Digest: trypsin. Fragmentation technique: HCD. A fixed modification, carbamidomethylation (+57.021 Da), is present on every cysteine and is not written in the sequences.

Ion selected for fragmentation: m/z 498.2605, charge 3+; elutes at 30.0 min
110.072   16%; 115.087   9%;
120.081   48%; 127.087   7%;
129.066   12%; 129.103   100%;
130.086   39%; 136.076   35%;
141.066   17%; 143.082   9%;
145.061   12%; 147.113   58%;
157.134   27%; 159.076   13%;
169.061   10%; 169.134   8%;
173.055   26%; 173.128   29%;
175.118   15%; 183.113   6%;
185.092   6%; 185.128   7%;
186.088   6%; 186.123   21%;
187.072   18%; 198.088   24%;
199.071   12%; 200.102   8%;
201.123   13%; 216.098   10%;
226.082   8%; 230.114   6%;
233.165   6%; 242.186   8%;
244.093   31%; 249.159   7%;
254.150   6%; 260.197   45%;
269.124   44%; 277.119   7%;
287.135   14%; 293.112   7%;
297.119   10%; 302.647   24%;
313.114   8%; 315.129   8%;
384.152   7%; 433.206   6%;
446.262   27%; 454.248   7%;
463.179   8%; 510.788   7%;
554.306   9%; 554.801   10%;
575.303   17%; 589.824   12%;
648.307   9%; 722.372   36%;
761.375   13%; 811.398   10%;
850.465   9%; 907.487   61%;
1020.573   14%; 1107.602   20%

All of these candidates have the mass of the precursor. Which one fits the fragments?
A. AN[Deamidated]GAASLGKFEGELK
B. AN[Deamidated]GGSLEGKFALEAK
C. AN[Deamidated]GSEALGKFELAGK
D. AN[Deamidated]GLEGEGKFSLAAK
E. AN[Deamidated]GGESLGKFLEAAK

Best fit: A
The b and y ions that match come to 16 for A, 3 for B, 3 for C, 3 for D and 3 for E.

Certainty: fairly confident, 95%
Annotation: int. AA-CO at 115.087; immonium F at 120.081; int. GA at 129.066; y1-H2O at 129.103; y1-NH3 at 130.086; int. AA at 143.082; int. N[Deamidated]G-CO at 145.061; y1 at 147.113; a2 at 159.076; b2-H2O at 169.061; int. N[Deamidated]G at 173.055; int. SL-CO at 173.128; int. SL-H2O at 183.113; int. GK at 186.123; b2 at 187.072; int. GAA at 200.102; int. SL at 201.123; a3 at 216.098; b3-H2O at 226.082; int. AAS at 230.114; y2-H2O at 242.186; b3 at 244.093; y2 at 260.197; int. FE at 277.119; a4 at 287.135; b4-H2O at 297.119; b4 at 315.129; y4 at 446.262; y8 2+ at 454.248; int. FEGE at 463.179; y9 2+ at 510.788; y10 2+ at 554.306; y5 at 575.303; y11 2+ at 589.824; y6 at 722.372; y7 at 850.465; y8 at 907.487; y9 at 1020.573; y10 at 1107.602